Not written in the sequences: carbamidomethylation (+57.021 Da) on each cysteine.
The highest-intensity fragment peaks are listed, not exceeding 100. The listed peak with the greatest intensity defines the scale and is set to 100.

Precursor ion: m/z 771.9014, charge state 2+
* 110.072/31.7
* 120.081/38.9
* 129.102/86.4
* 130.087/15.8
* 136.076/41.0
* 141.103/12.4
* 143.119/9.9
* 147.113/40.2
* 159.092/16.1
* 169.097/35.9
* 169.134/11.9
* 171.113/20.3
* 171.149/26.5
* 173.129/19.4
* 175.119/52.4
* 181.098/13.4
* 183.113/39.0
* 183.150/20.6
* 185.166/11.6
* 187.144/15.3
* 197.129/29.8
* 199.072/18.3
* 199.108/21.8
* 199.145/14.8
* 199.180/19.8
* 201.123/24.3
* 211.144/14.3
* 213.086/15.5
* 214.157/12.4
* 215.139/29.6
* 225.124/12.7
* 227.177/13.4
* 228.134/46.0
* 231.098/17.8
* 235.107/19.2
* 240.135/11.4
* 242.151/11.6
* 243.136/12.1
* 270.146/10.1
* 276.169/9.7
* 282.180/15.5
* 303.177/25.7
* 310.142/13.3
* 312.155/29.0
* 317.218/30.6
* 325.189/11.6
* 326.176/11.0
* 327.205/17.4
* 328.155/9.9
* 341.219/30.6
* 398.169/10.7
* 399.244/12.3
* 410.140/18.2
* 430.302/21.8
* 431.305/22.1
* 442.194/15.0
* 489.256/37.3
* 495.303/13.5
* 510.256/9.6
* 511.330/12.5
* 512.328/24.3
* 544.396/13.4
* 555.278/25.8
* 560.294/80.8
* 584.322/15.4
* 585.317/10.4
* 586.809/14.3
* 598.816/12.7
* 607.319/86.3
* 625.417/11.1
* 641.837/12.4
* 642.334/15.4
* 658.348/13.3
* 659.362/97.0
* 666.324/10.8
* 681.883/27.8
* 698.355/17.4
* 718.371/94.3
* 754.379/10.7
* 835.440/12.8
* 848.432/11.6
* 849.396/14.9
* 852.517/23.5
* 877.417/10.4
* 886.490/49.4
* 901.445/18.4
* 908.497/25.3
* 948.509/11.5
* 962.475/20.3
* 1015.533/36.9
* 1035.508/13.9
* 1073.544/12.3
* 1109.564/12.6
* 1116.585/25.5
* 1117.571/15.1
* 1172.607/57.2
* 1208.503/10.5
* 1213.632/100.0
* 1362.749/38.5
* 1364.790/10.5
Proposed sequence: LSEPTENIVAWQR
Confidence: 99%
PTMs: none
Elemental formula: C68H107N19O22
Theoretical neutral mass: 1541.7838 Da
Precursor mass error: +2.9 ppm
Share of listed intensity explained: 33%
Backbone bonds with an ion: 10 of 12
From protein: Ubiquinone biosynthesis monooxygenase COQ6, mitochondrial (coq6, A0A7M7HBI9)
Organism: Nasonia vitripennis
Order not shown by the fragments: L1-S2, N7-I8
Ion assignments:
mz,ion
159.092,immonium W
173.129,a2
175.119,y1
183.113,b2-18
201.123,b2
303.177,y2
312.155,b3-18
327.205,NIV internal
442.194,PTEN internal
489.256,y3
510.256,b5-18
555.278,PTENI internal
560.294,y4
607.319,y10^2
642.334,y5-17
659.362,y5
886.490,y7
1015.533,y8
1116.585,y9
1213.632,y10

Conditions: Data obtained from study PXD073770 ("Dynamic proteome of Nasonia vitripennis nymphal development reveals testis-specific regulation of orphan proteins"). The sample under study is from Nasonia vitripennis. The peptides come from proteins digested with trypsin. MS instrument: Q Exactive HF.